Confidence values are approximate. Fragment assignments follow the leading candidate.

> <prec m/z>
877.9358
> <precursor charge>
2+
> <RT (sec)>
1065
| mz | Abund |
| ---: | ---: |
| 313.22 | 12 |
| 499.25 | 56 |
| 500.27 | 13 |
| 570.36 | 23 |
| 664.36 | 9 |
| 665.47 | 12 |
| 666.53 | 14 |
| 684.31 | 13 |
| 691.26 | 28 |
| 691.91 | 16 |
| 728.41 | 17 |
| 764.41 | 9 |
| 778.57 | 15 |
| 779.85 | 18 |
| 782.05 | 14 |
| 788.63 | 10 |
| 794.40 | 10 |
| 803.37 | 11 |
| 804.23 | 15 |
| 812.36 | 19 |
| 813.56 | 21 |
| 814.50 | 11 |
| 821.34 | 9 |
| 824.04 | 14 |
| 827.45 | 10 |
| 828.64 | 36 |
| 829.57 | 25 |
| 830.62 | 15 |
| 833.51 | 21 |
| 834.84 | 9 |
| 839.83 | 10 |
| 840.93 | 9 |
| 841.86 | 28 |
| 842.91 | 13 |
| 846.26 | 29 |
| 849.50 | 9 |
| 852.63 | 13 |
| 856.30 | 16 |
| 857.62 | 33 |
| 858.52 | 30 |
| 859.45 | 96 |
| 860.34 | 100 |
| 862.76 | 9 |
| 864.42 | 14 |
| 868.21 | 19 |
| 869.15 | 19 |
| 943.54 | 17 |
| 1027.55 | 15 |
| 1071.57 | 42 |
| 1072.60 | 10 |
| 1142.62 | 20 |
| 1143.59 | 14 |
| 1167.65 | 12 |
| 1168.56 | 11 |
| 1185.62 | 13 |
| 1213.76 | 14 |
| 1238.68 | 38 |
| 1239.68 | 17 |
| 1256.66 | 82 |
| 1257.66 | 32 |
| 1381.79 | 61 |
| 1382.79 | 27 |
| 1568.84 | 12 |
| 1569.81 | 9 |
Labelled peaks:
mz,ion
499.25,y5
570.36,y6
728.41,y8
943.54,y11
1071.57,y13
1142.62,y14
1213.76,y15
1381.79,y17
684.31,b9
812.36,b11
1027.55,b14
1185.62,b16
1256.66,b17
1568.84,b20
794.40,b11-H2O
1167.65,b16-H2O
1238.68,b17-H2O
833.51,b21++ or y21-H2O++
500.27,y5 iso1
1072.60,y13 iso1
1143.59,y14 iso1
1168.56,b16-H2O iso1
1239.68,b17-H2O iso1
1257.66,b17 iso1
1382.79,y17 iso1
1569.81,b20 iso1
Candidate peptides:
1) ASGSAPAAAGASGASAAPSKPA 0.99
Precursor mass error: -1.4 ppm; Protein match: Uncharacterized protein (CHLRE_11g467400v5, A0A2K3D818); Taxon: Chlamydomonas reinhardtii; Cleavage: one end was not made by the enzyme; Order not fixed by the main ion series: A1-A5, P6-A7, G10-A11, S12-A14, S15-A16, P18-K20, P21-A22

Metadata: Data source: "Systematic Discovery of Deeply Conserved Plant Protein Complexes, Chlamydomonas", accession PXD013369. Material from Chlamydomonas reinhardtii was analysed. Recorded for this sample: run type: fraction series; material: whole cells; fraction: 50. The peptides come from proteins digested with trypsin. Fragmentation technique: CID. Expect fragment mass errors of up to 0.5 m/z.